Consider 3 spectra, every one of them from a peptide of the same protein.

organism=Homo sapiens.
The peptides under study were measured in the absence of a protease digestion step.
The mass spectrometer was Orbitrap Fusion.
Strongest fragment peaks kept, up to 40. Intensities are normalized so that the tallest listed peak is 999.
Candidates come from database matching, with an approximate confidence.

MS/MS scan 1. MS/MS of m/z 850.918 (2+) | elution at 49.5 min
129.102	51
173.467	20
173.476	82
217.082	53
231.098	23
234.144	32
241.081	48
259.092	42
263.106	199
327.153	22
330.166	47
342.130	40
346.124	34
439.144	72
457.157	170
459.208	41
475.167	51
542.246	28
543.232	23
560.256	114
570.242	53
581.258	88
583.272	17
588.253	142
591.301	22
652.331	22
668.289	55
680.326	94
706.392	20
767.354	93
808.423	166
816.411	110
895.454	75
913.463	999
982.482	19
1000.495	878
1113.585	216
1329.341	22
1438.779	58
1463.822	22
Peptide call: EETDLISPPQEEVKS (confidence 0.99)
Peak labels:
- int. TD, 217.08
- a2, 231.10
- y2, 234.14
- b2-H2O, 241.08
- b2, 259.09
- int. TDL, 330.17
- b3-H2O, 342.13
- int. ETD, 346.12
- b4-H2O, 457.16
- int. ETDL, 459.21
- b4, 475.17
- a5, 560.26
- b5-H2O, 570.24
- int. PPQEE, 581.26
- int. PQEEV, 583.27
- b5, 588.25
- y5, 591.30
- int. PPQEEV, 680.33
- y7, 816.41
- y8-H2O, 895.45
- y8, 913.46
- b9, 982.48
- y9, 1000.50
- y10, 1113.59

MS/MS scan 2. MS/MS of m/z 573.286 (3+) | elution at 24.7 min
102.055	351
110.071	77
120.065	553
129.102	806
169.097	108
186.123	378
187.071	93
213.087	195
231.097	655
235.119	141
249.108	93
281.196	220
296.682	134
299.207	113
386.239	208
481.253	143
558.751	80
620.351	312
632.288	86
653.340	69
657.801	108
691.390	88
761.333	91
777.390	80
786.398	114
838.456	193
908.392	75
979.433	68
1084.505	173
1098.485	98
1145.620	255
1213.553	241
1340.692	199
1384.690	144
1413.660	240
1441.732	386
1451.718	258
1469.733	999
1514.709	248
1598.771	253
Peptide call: GKLSPHAFKTESGEET (confidence 0.99)
Peak labels:
- y1-H2O, 102.06
- immonium H, 110.07
- y1, 120.07
- b2-NH3, 169.10
- b2, 186.12
- int. GE, 187.07
- y2-H2O, 231.10
- int. PH, 235.12
- y2, 249.11
- b3-H2O, 281.20
- b3, 299.21
- b4, 386.24
- b6, 620.35
- y12-H2O++, 657.80
- b7, 691.39
- b8, 838.46
- y10, 1098.49
- b13, 1340.69
- a14, 1441.73
- b14-H2O, 1451.72
- b14, 1469.73
- y14-H2O, 1514.71
- b15, 1598.77

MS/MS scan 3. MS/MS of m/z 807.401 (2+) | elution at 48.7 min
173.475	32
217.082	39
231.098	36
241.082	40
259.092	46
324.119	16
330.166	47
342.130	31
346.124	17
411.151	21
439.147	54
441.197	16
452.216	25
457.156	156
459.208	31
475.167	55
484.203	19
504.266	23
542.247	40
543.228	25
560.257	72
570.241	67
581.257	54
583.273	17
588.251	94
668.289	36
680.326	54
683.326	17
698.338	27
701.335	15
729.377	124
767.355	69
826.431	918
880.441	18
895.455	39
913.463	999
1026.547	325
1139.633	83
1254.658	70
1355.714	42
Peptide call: EETDLISPPQEEVK (confidence 0.99)
Peak labels:
- int. TD, 217.08
- a2, 231.10
- b2-H2O, 241.08
- b2, 259.09
- int. TDL, 330.17
- b3-H2O, 342.13
- int. ETD, 346.12
- int. PPQE, 452.22
- b4-H2O, 457.16
- int. ETDL, 459.21
- b4, 475.17
- int. PQEE, 484.20
- y4, 504.27
- a5, 560.26
- b5-H2O, 570.24
- int. PPQEE, 581.26
- int. PQEEV, 583.27
- b5, 588.25
- int. PPQEEV, 680.33
- b6-H2O, 683.33
- b6, 701.34
- y6, 729.38
- y7, 826.43
- y8-H2O, 895.46
- y8, 913.46
- y9, 1026.55
- y10, 1139.63
- y11, 1254.66
- y12, 1355.71

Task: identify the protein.
Trans-Golgi network integral membrane protein 2 (TGOLN2, O43493).

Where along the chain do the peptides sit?
GKLSPHAFKTESGEET (287-302), EETDLISPPQEEVK (300-313), EETDLISPPQEEVKS (300-314).

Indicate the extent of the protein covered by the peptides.
Of 437 residues, they cover 28 (6%).